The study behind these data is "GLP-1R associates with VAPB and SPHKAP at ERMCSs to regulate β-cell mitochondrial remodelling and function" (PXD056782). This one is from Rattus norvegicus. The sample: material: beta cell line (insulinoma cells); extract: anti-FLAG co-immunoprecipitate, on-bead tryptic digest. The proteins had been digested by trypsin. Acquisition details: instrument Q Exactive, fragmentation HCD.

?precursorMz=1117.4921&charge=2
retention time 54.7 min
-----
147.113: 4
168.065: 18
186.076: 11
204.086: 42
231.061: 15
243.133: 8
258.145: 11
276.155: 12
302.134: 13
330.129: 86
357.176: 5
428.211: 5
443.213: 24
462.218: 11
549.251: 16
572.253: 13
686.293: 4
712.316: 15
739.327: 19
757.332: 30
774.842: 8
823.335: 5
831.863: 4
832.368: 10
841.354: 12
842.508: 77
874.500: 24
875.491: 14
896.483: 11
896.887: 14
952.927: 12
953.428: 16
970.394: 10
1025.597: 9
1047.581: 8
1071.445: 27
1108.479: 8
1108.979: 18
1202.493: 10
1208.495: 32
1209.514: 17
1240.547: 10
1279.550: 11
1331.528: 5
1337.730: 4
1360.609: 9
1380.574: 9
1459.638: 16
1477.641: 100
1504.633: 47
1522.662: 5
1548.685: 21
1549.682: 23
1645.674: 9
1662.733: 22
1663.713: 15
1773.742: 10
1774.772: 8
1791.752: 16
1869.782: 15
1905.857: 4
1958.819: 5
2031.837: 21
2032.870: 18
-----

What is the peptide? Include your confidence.
DDVIENAPTAHTEEYSGEEK 99%

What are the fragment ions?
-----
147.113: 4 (y1+)
168.065: 18 (?)
186.076: 11 (?)
204.086: 42 (?)
231.061: 15 (b2+)
243.133: 8 (int IE)
258.145: 11 (y2-H2O+)
276.155: 12 (y2+)
302.134: 13 (a3+)
330.129: 86 (b3+)
357.176: 5 (int IEN)
428.211: 5 (int IENA)
443.213: 24 (b4+)
462.218: 11 (y4+)
549.251: 16 (y5+)
572.253: 13 (b5+)
686.293: 4 (b6+)
712.316: 15 (y6+)
739.327: 19 (y13++)
757.332: 30 (b7+)
774.842: 8 (y14++)
823.335: 5 (y7-H2O+)
831.863: 4 (y15++)
832.368: 10 (?)
841.354: 12 (y7+)
842.508: 77 (?)
874.500: 24 (?)
875.491: 14 (?)
896.483: 11 (?)
896.887: 14 (?)
952.927: 12 (y17++)
953.428: 16 (y17++ 13C)
970.394: 10 (y8+)
1025.597: 9 (?)
1047.581: 8 (?)
1071.445: 27 (y9+)
1108.479: 8 (precursor-H2O++)
1108.979: 18 (precursor-NH3++)
1202.493: 10 (?)
1208.495: 32 (y10+)
1209.514: 17 (?)
1240.547: 10 (?)
1279.550: 11 (y11+)
1331.528: 5 (?)
1337.730: 4 (?)
1360.609: 9 (?)
1380.574: 9 (y12+)
1459.638: 16 (y13-H2O+)
1477.641: 100 (y13+)
1504.633: 47 (?)
1522.662: 5 (b14+)
1548.685: 21 (y14+)
1549.682: 23 (y14+ 13C)
1645.674: 9 (?)
1662.733: 22 (y15+)
1663.713: 15 (?)
1773.742: 10 (y16-H2O+)
1774.772: 8 (?)
1791.752: 16 (y16+)
1869.782: 15 (?)
1905.857: 4 (?)
1958.819: 5 (b18+)
2031.837: 21 (?)
2032.870: 18 (?)
-----

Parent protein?
Protein arginine N-methyltransferase 5 (Prmt5, A6KGU5), residues 165 to 184 (other genes whose proteins hold it: 1).